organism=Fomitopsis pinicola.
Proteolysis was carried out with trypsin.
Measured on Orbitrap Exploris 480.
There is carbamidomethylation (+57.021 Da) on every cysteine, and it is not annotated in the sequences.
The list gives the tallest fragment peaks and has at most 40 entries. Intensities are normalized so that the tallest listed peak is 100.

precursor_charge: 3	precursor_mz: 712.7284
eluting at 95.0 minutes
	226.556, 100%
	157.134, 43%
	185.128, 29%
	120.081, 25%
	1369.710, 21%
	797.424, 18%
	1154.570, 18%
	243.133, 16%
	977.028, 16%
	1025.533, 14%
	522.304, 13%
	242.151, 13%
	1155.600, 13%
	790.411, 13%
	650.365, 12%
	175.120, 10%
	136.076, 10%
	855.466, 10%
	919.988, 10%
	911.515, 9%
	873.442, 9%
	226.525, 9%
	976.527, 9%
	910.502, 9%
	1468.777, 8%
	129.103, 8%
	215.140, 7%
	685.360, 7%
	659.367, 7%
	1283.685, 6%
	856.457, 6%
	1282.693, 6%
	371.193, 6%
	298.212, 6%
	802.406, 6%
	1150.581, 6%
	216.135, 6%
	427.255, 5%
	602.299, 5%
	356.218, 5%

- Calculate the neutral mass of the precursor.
  Applying (m/z − 1.00728) × 3 yields 2135.163 Da.

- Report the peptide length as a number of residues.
  It contains 18 residues.

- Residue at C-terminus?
  R, arginine.

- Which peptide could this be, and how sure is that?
  ALLELQVSKEDLFQSFLR (0.99)

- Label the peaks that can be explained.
  157.134 is a2, 185.128 is b2, 120.081 is Imm-F, 1369.710 is y11, 797.424 is y6, 1154.570 is y9, 243.133 is internal LE, 977.028 is y16++ isotope, 1025.533 is y8, 522.304 is y4, 242.151 is internal LQ, 790.411 is y13-NH3++, 650.365 is y5, 175.120 is y1, 855.466 is y14++, 919.988 is y15++, 976.527 is y16++, 910.502 is y7, 1468.777 is y12, 215.140 is internal LE-CO, 685.360 is y11++, 1282.693 is y10, 371.193 is internal ELQ, 298.212 is b3, 216.135 is internal SK, 427.255 is b4, 356.218 is internal LLE

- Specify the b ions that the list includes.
  b2, b3 and b4.

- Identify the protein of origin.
  Elongation factor 2 (FOMPIDRAFT_1023239, S8E972, Fomitopsis schrenkii), residues 163 to 180.